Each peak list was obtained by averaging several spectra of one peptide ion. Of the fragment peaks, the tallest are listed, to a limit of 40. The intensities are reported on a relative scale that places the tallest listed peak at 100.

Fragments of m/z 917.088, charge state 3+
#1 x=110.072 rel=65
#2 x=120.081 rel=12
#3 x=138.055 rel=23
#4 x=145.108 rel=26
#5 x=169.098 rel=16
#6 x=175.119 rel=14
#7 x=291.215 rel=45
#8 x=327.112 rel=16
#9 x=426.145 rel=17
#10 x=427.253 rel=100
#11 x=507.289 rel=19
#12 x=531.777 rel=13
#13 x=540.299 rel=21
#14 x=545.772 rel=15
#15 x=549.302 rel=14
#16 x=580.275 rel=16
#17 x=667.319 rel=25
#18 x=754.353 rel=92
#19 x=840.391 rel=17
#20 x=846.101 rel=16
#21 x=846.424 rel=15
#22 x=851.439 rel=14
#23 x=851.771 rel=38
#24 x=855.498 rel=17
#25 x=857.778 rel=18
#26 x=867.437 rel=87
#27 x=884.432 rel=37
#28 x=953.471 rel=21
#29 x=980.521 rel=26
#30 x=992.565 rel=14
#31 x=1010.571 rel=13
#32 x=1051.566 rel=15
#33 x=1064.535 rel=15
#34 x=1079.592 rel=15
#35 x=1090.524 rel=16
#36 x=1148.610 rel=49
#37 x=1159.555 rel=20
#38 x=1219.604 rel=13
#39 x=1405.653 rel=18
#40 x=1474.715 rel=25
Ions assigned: {"immonium H": 110.07, "immonium F": 120.08, "intact tag": 145.11, "PA internal": 169.10, "y1": 291.22, "b3-H3PO4": 427.25, "y3": 507.29, "b9-H3PO4++": 540.30, "b8++": 545.77, "b9-H2O++": 580.28, "y4": 667.32, "y5": 754.35, "b6": 840.39, "b7-H3PO4": 855.50, "y6": 867.44, "prec-H3PO4+++": 884.43, "b7": 953.47, "y7": 980.52, "b8-H3PO4": 992.57, "y8": 1051.57, "b9-H3PO4": 1079.59, "b8": 1090.52, "y9": 1148.61, "b9-H2O": 1159.56, "y12-H3PO4": 1474.72}
Shortlist:
* (+144.10)-RGS(+79.97)PAFLHSPS(+79.97)C(+57.02)PAIISC(+57.02)SEK(+144.10)	55%
* (+144.10)-RGS(+79.97)PAFLHS(+79.97)PSC(+57.02)PAIISC(+57.02)SEK(+144.10)	40%
The fragments leave the site open.

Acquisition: This sample is of Mus musculus origin. The data were collected using HCD fragmentation.